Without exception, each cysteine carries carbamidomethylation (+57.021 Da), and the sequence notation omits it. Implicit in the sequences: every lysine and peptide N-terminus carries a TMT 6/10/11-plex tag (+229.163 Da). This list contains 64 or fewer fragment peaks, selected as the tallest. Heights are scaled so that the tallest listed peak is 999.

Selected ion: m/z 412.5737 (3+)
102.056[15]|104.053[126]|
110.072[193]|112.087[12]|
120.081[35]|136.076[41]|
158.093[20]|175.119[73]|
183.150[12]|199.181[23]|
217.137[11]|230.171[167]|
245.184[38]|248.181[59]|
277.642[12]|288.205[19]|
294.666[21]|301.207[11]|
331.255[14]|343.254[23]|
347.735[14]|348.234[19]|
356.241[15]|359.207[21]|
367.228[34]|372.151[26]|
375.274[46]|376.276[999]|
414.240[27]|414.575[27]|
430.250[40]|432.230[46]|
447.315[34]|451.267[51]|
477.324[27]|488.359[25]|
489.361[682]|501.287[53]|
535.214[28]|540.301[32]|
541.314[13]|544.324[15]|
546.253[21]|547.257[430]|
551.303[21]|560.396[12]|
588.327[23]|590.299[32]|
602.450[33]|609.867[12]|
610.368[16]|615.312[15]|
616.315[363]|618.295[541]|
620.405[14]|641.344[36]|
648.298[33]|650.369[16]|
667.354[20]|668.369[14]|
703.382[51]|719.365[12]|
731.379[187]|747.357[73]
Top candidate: EAADMLK
Confidence in the match: confident
Precursor error: -0.4 ppm
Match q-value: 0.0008
Protein match: Dynamin-1-like protein (Dnm1l, O35303)
Species: Rattus norvegicus
Observed mass: 1234.699 Da
Peak annotations: 376.28 [y1], 489.36 [y2], 245.18 [y2²⁺], 620.41 [y3], 430.25 [b2], 501.29 [b3], 616.32 [b4], 747.36 [b5], 719.37 [a5], 102.06 [immonium E], 104.05 [immonium M], 230.17 [whole tag]

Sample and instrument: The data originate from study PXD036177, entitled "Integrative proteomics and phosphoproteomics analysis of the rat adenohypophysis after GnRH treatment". The sample under study is from Rattus norvegicus. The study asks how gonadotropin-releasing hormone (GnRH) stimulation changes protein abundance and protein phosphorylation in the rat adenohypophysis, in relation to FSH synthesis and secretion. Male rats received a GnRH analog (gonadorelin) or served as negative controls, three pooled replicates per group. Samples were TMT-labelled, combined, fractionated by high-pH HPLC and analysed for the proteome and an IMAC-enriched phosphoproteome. Sample details: material: adenohypophysis; multiplexed conditions: negative control and GnRH (gonadorelin) treated. Digestion: trypsin. The mass spectrometer used was Q Exactive HF, with HCD as the fragmentation method.